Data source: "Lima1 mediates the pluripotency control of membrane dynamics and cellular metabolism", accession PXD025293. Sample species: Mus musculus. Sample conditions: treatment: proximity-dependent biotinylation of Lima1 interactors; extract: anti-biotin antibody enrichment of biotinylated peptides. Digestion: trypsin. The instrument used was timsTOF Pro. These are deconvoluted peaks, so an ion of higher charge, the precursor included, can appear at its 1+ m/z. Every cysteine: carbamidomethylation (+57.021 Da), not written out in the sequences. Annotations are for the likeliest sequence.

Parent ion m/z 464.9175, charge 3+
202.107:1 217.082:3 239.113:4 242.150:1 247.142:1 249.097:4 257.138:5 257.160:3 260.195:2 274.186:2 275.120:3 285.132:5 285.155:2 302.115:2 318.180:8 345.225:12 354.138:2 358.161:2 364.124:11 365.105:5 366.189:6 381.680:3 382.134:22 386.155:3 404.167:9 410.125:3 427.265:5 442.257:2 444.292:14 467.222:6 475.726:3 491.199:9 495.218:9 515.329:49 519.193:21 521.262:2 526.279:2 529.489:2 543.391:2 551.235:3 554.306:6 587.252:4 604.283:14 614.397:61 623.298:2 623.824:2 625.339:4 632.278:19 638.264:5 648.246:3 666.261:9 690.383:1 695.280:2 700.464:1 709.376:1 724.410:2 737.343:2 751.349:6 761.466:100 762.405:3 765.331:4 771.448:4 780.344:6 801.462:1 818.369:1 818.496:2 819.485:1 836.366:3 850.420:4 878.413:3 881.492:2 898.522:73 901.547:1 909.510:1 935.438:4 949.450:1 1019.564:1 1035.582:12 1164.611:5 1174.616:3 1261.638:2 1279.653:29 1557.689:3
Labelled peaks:
274.186  y2 +VR
345.225  y3 +A
444.292  y4 +V
515.329  y5 +A
614.397  y6 +V
761.466  y7 +F
898.522  y8 +H
1035.582  y9 +H
1279.653  y11 +DE
358.161  b3 +IDE
495.218  b4 +H
632.278  b5 +H
878.413  b7 +FV
949.450  b8 +A
257.160  y2-NH3
427.265  y4-NH3
881.492  y8-NH3
1261.638  y11-H2O
467.222  a4
604.283  a5
850.420  a7
242.150  int(AVA)
247.142  int(FV)
257.138  int(HF-CO)
285.132  int(HF)
318.180  int(FVA)
364.124  int(DEH-H2O)
382.134  int(DEH)
386.155  int(EHH-H2O)
404.167  int(EHH)
519.193  int(DEHH)
521.262  int(HHFV)
551.235  int(EHHF)
Peptide call: IDEHHFVAVAVR (99%)
Formula: C63H97N19O17
Theoretical neutral mass: 1391.7310 Da
Bond coverage: 9 of 11
From protein: L-aminoadipate-semialdehyde dehydrogenase-phosphopantetheinyl transferase (Aasdhppt, Q9CQF6)
Location: 235-246
Species: Mus musculus
Stretches of unproven order: D2-E3, V11-R12